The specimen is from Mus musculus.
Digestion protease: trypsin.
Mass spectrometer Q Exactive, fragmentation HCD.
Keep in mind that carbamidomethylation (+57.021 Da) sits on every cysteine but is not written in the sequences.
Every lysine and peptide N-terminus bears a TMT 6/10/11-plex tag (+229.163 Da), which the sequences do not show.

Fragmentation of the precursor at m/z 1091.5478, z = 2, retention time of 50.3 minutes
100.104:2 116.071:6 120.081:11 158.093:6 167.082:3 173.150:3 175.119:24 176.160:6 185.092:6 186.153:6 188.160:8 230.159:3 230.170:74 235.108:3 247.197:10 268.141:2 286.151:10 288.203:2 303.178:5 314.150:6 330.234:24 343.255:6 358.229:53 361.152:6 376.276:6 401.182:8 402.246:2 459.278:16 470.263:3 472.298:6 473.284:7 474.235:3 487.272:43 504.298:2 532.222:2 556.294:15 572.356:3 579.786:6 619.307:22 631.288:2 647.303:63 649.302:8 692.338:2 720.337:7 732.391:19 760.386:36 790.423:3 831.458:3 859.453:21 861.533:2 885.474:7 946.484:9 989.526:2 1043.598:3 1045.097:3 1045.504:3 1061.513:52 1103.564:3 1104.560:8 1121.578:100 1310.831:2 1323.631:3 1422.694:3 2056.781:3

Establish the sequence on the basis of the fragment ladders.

The neutral mass is 2181.081 Da for the 2+ precursor at m/z 1091.5478.

y series, read from the C-terminus, starting from water plus a proton (19.018):
y1 175.119: +156.101 = R
y2 303.178: +128.059 = Q
y3 402.246: +99.068 = V
y4 473.284: +71.038 = A
y5 572.356: +99.072 = V
y7 790.423: +218.067 = a gap that fits A + M(+15.99), or M + S (order open)
y ion 1121.578: +331.155 = an open gap
y ion 1323.631: +202.053 = a gap that fits D + S (order open)
y ion 1422.694: +99.063 = V
What is left from the last y ion to MH+: 759.39 = an open gap

The b ions, taken from the N-terminus, build up from a proton (1.007):
b1 358.229: +357.222 = Q with the terminal +229.16
b2 487.272: +129.043 = E
b3 647.303: +160.031 = C(+57.02)
b4 760.386: +113.083 = L/I
b5 859.453: +99.067 = V
b6 946.484: +87.031 = S
b7 1061.513: +115.029 = D

Together the steps give QECLVSD[gap 331.155][gap 218.067]VAVQR, with each open stretch written as its mass. Leu and Ile weigh the same, so both are written L.

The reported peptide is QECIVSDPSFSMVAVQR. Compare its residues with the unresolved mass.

Gap 331.155 -> PSF (331.153)
Gap 218.067 -> SM (218.073)
Peptide mass: 2181.076 Da (calculated).

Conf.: 99%
Peak annotations:
120.081,F immonium
158.093,y1-NH3
167.082,int(PS-H2O)
175.119,y1
185.092,int(PS)
230.170,cleaved tag
235.108,int(SF)
286.151,y2-NH3
303.178,y2
330.234,a1
358.229,b1
402.246,y3
459.278,a2
473.284,y4
487.272,b2
572.356,y5
619.307,a3
647.303,b3
649.302,int(PSFSMV)
732.391,a4
760.386,b4
790.423,y7
831.458,a5
859.453,b5
946.484,b6
1061.513,b7
1103.564,y10-H2O
1104.560,y10-NH3
1121.578,y10
1323.631,y12
1422.694,y13